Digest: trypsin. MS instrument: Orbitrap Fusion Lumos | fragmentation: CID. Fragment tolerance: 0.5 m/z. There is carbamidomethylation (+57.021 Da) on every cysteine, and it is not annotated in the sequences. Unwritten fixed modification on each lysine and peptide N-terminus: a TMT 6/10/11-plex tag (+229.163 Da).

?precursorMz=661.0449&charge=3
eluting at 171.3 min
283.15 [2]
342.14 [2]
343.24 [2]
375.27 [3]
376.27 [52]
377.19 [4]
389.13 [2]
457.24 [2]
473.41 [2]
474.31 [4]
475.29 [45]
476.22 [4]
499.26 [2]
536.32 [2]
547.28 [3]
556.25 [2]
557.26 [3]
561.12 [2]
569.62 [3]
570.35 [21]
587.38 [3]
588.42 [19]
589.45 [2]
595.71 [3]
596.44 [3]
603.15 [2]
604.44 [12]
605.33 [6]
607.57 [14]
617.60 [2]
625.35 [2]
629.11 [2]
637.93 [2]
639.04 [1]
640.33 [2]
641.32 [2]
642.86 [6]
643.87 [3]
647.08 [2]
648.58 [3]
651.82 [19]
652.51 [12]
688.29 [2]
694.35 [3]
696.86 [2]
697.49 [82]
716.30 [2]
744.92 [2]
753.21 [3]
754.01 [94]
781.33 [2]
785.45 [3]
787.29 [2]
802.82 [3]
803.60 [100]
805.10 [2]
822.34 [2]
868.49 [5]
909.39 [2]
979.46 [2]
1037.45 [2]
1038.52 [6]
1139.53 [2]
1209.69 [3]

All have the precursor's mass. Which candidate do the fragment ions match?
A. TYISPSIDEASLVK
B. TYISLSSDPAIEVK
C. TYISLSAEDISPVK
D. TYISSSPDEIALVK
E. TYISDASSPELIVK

The peptide is TYISSSPDEIALVK (D). Per candidate, the matched b and y ions number 8 for A, 8 for B, 8 for C, 11 for D and 7 for E.

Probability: 0.99
Fragment matches:
376.27	y1
377.19	y1 iso1
474.31	b7-H2O++
475.29	y2
557.26	y8++
570.35	y3-H2O
588.42	y3
589.45	y3 iso1
596.44	b9-H2O++
607.57	b3
694.35	b4
697.49	b11++
754.01	b12++
803.60	b13++
868.49	b6
1209.69	b9